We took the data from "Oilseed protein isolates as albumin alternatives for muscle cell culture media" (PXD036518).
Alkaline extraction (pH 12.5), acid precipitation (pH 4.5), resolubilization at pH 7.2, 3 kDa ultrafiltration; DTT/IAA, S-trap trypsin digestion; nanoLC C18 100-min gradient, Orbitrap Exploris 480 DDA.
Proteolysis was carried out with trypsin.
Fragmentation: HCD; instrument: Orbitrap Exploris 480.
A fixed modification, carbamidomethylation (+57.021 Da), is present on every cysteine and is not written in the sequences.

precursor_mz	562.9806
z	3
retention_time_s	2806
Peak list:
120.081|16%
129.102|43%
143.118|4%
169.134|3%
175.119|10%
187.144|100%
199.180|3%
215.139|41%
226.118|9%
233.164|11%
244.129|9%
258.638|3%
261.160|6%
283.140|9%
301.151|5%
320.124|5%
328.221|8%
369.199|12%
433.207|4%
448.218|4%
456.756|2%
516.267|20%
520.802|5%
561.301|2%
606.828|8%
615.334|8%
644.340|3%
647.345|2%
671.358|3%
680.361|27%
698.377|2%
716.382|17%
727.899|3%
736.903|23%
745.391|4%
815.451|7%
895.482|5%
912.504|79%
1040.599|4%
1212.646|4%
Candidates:
1) TLLFGDKPVTVFGHR: 0.99
Modifications: none
Formula: C79H123N21O20
Monoisotopic mass: 1685.9253 Da
Precursor error: -3.2 ppm
Explained intensity: 85%
Bond coverage: 11 of 14
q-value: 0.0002
Measured neutral mass: 1685.920 Da
Assigned peaks: 175.119 = y1 +R; 369.199 = y3 +GH; 516.267 = y4 +F; 258.638 = y4++; 615.334 = y5 +V; 716.382 = y6 +T; 815.451 = y7 +V; 912.504 = y8 +P; 456.756 = y8++; 1040.599 = y9 +K; 520.802 = y9++; 1212.646 = y11 +GD; 606.828 = y11++; 680.361 = y12++ +F; 736.903 = y13++ +L; 215.139 = b2 +TL; 328.221 = b3 +L; 647.345 = b6 +FGD; 698.377 = y6-H2O; 895.482 = y8-NH3; 671.358 = y12-H2O++; 727.899 = y13-H2O++; 187.144 = a2; 233.164 = LF-CO internal; 244.129 = DK internal; 261.160 = LF internal; 301.151 = GDK internal; 320.124 = FGD internal; 433.207 = LFGD internal; 448.218 = FGDK internal; 120.081 = imm F